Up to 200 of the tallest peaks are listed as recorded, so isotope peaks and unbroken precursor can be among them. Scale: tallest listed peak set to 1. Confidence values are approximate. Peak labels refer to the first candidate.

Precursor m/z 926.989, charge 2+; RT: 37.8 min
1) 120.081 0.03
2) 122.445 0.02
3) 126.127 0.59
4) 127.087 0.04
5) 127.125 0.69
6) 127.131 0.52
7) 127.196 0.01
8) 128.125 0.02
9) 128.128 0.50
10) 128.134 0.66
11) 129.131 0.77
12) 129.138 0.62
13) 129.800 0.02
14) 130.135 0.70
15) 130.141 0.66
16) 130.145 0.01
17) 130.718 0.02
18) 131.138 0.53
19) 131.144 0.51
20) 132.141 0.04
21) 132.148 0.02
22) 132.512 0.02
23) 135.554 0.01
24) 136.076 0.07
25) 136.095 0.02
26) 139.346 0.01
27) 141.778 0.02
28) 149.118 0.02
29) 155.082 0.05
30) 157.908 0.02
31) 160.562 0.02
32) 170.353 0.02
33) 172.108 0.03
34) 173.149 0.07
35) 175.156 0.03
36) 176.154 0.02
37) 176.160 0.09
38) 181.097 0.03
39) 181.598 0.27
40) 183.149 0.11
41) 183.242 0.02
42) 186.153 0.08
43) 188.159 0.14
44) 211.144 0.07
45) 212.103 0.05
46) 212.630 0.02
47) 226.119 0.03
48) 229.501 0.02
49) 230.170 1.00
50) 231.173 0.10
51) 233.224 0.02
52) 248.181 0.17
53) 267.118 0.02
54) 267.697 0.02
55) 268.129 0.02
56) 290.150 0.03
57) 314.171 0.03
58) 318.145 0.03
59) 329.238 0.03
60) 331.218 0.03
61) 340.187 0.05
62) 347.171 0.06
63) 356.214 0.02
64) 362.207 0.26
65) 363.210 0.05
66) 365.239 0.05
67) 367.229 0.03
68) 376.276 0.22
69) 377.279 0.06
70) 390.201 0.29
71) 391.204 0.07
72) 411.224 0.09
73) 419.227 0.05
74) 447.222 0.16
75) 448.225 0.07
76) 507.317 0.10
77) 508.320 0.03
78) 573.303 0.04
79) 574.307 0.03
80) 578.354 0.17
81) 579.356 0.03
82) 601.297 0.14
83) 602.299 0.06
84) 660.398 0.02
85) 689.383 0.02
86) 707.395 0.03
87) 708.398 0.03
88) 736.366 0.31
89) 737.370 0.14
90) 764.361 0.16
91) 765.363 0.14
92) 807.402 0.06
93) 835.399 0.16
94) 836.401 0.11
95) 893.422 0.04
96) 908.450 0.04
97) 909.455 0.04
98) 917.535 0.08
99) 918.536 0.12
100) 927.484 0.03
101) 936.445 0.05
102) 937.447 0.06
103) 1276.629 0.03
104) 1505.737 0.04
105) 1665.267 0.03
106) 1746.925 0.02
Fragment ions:
126.127	tag reporter
127.125	tag reporter
127.131	tag reporter
128.125	tag reporter
128.128	tag reporter
128.134	tag reporter
129.131	tag reporter
129.138	tag reporter
130.135	tag reporter
130.141	tag reporter
130.145	tag reporter
131.138	tag reporter
131.144	tag reporter
132.141	tag reporter M+1
132.148	tag reporter M+1
136.076	Y immonium
212.103	int GPG
230.170	intact tag
231.173	intact tag M+1
314.171	int LEA
318.145	int PGY
340.187	int PLE
362.207	a1
363.210	a1 M+1
376.276	y1
377.279	y1 M+1
390.201	b1
391.204	b1 M+1
411.224	int PLEA
419.227	a2
447.222	b2
448.225	b2 M+1
507.317	y2
508.320	y2 M+1
573.303	a4
574.307	a4 M+1
578.354	y3
579.356	y3 M+1
601.297	b4
602.299	b4 M+1
689.383	y4-18
707.395	y4
736.366	a5
737.370	a5 M+1
764.361	b5
765.363	b5 M+1
807.402	a6
835.399	b6
836.401	b6 M+1
908.450	a7
909.455	a7 M+1
917.535	y6
936.445	b7
937.447	b7 M+1
Peptide: (tmt)-C(cam)GPGYATPLEAMK(tmt)
ID confidence: 99%
Mods: a TMT 6/10/11-plex tag on the N-terminus, carbamidomethylation on C1 and a TMT 6/10/11-plex tag on K13; Elemental formula: C76[13C]8H135N17[15N]2O23S2; Monoisotopic mass: 1851.9629 Da; Explained intensity: 84%; Bond coverage: 10 of 12; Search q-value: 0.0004; Source protein: Methanethiol oxidase (Selenbp1, Q8VIF7); Protein's organism: Rattus norvegicus; Observed mass: 1851.963 Da; Order not shown by the fragments: P3-G4, P8-L9

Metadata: The origin of the sample is Rattus norvegicus. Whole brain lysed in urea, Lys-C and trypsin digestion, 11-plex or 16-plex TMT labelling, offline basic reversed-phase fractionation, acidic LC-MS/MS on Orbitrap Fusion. Conditions of this sample: material: whole brain. The digesting enzyme was trypsin. Spectra from Orbitrap Fusion, fragmentation method HCD.